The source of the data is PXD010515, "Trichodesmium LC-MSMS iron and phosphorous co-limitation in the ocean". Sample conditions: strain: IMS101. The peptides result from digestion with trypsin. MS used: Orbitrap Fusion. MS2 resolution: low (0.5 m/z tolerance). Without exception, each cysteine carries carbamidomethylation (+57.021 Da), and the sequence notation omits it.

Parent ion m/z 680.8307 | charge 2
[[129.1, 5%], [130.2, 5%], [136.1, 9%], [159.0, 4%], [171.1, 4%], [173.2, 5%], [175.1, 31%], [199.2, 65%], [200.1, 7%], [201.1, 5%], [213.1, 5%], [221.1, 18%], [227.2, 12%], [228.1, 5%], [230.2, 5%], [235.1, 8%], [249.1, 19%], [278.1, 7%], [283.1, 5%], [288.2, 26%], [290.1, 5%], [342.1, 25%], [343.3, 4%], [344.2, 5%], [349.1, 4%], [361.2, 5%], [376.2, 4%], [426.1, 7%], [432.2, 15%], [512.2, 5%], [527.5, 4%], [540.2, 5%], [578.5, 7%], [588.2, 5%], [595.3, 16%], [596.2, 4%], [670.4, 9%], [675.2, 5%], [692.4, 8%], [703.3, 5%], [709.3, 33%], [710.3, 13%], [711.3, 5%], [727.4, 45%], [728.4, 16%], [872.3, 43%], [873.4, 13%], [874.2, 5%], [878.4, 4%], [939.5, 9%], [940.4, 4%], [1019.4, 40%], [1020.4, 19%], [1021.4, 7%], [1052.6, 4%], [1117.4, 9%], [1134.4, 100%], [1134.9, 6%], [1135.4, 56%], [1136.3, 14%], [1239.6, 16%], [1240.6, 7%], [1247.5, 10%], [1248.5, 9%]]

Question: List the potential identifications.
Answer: {"IIDFYNYAADR": 0.99}

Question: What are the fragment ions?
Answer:
immonium Y	136.1
y1	175.1
a2	199.2
b2	227.2
y2	290.1
b3	342.1
y3-NH3	344.2
y3	361.2
y4	432.2
y5	595.3
y5 iso1	596.2
y6-NH3	692.4
y6	709.3
y6 iso1	710.3
y7	872.3
y7 iso1	873.4
y8	1019.4
y8 iso1	1020.4
y9-NH3	1117.4
y9	1134.4
y10	1247.5
y10 iso1	1248.5

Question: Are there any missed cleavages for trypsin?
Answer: None present.

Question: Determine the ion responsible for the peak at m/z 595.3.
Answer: The m/z 595.3 peak is y5, meaning the last 5 residues (YAADR), charge 1+.

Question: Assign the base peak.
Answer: The identity of the m/z 1134.4 peak is y9: the last 9 residues (DFYNYAADR), charge 1+.

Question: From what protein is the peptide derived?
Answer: Chromosome segregation ATPase-like protein (Tery_1497, Q115P0), residues 165 to 175.